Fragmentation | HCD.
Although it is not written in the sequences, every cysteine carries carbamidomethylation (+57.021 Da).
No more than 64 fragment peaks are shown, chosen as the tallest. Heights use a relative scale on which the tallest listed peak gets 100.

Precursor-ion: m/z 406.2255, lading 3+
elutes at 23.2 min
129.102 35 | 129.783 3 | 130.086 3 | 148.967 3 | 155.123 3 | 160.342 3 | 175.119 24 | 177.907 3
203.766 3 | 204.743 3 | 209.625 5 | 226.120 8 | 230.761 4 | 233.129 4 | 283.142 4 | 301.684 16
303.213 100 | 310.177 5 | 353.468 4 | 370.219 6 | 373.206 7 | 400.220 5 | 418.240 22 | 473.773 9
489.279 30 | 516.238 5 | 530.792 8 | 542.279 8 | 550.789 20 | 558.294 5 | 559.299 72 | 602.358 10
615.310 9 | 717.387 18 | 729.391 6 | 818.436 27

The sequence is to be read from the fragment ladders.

The neutral mass calculated from the precursor m/z 406.2255 and charge 3+ is 1215.655 Da.

Series: y; read from: C-terminus; start: water plus a proton (19.018):
y1 175.119: +156.101 = R
y2 303.213: +128.094 = K
y3 418.240: +115.027 = D
y4 489.279: +71.039 = A
y5 602.358: +113.079 = L/I
y6 717.387: +115.029 = D
y7 818.436: +101.049 = T
Step from the last y ion to MH+: 398.23 = an unresolved gap

Sequence with mass gaps: <398.23>TDLADKR. L stands for leucine or isoleucine, which have the same mass.

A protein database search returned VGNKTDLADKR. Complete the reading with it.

398.23 Da is VGNK, whose residues add up to 398.228.
Peptide mass: 1215.657 Da (calculated).

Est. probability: 99%
Matched peaks: {"y_2": 303.213, "y_10++": 559.299, "a_2": 129.102, "y_4": 489.279, "y_7": 818.436, "y_1": 175.119, "y_3": 418.240, "y_10-NH3++": 550.789, "y_6": 717.387, "y_5++": 301.684, "y_5": 602.358, "b_6": 615.310, "y_8++": 473.773, "y_9++": 530.792, "y_10+++": 373.206, "b_8++": 400.220, "y_3++": 209.625}